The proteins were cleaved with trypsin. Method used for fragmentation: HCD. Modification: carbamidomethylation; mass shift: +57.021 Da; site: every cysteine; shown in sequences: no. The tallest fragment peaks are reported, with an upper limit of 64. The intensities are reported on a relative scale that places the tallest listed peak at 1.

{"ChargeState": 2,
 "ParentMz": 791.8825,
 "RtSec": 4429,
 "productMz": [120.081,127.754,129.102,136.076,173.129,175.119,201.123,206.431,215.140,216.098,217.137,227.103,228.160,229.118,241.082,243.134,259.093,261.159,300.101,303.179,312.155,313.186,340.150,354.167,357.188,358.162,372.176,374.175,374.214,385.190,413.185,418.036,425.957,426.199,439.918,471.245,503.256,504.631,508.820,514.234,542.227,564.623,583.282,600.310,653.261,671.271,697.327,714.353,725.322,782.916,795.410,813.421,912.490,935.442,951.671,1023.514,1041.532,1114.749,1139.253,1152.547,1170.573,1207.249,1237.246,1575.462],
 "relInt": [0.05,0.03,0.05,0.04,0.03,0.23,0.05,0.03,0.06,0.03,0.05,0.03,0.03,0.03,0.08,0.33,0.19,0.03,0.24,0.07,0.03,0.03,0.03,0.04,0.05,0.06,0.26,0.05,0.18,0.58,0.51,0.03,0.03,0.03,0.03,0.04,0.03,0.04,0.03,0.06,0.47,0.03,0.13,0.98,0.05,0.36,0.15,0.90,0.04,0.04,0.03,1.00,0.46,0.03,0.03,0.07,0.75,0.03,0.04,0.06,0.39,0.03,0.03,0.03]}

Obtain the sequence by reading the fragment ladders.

Precursor: m/z 791.8825; charge: 2+; neutral mass: 1581.750 Da.

y-ion ladder, read starting at the C-terminus, from H2O plus a proton (19.018):
y1 175.119: +156.101 = R
y2 303.179: +128.060 = Q
y3 374.214: +71.035 = A
y4 503.256: +129.042 = E
y5 600.310: +97.054 = P
y6 714.353: +114.043 = N
y7 813.421: +99.068 = V
y8 912.490: +99.069 = V
y9 1041.532: +129.042 = E
y10 1170.573: +129.041 = E
Step from the final y ion to the whole peptide (MH+): 412.18 = a gap (residues unknown)

Start at 1.007 (a proton) and follow the b series from the N-terminus:
b? 300.101: +299.094 = a gap (residues unknown)
b? 413.185: +113.084 = L/I
b? 542.227: +129.042 = E
b? 671.271: +129.044 = E

Together the steps give [299.094]LEEVVNPEAQR, with each open stretch written as its mass. Read L as L or I.

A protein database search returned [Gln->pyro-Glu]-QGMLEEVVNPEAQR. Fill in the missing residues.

Gap 299.094 -> [Gln->pyro-Glu]-QGM (299.094)
Total: 1581.746 Da calculated, 1581.750 Da from the precursor.

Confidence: 99%
Assigned peaks: 175.119 (y1) | 303.179 (y2) | 374.214 (y3) | 503.256 (y4) | 600.310 (y5) | 714.353 (y6) | 813.421 (y7) | 912.490 (y8) | 1041.532 (y9) | 1170.573 (y10) | 300.101 (b3) | 413.185 (b4) | 542.227 (b5) | 671.271 (b6) | 357.188 (y3-NH3) | 583.282 (y5-NH3) | 697.327 (y6-NH3) | 795.410 (y7-H2O) | 1023.514 (y9-H2O) | 653.261 (b6-H2O) | 385.190 (a4) | 514.234 (a5) | 201.123 (EV-CO internal) | 215.140 (LE-CO internal) | 227.103 (PE internal) | 229.118 (EV internal) | 241.082 (EE-H2O internal) | 243.134 (LE internal) | 259.093 (EE internal) | 313.186 (VVN internal) | 340.150 (EEV-H2O internal) | 354.167 (LEE-H2O internal) | 358.162 (EEV internal) | 372.176 (LEE internal) | 374.175 (MLE internal) | 426.199 (PEAQ internal) | 471.245 (LEEV internal)